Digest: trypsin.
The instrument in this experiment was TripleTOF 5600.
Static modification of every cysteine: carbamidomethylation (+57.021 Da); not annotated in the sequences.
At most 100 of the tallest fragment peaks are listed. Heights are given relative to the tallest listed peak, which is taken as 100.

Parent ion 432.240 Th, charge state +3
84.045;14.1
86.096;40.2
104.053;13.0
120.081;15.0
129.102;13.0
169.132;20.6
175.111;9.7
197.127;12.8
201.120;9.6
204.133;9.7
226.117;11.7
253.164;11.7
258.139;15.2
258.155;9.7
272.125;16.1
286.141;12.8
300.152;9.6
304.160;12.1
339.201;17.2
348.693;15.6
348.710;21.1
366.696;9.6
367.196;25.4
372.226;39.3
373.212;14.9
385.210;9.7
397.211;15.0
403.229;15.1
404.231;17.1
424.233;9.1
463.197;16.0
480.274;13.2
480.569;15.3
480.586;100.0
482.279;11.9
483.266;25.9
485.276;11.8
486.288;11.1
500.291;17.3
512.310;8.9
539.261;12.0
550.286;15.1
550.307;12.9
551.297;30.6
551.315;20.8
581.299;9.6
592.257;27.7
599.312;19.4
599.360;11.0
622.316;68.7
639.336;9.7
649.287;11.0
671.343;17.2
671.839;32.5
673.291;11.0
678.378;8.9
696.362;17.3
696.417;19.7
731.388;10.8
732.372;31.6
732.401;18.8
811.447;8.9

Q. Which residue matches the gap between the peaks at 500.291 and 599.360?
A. Observed difference: 99.069. Matching residue: valine (V). Residue mass: 99.068.

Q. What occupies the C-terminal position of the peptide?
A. K = lysine.

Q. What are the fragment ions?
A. 84.045 immonium E-H2O; 86.096 immonium L/I; 272.125 b3; 348.710 y6^2; 367.196 b4-H2O; 372.226 y3; 385.210 b4; 397.211 y7-H2O^2; 482.279 y4-H2O; 483.266 y4-NH3; 500.291 y4; 512.310 y9^2; 550.307 internal PVQPQ; 581.299 b6-H2O; 599.312 b6; 599.360 y5; 696.362 b7; 696.417 y6; 811.447 y7

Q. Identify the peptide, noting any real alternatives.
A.
  EAAIVDPVQPQK | secure

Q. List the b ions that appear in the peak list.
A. b3, b4, b6 and b7.

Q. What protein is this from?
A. Hydroxyacylglutathione hydrolase, mitochondrial (HAGH, Q16775), residues 72 to 83.

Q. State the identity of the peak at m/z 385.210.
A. The ion b4 gives the peak at m/z 385.210; it corresponds to the first 4 residues (EAAI), charge 1+.

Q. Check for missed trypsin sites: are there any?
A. Count: 0.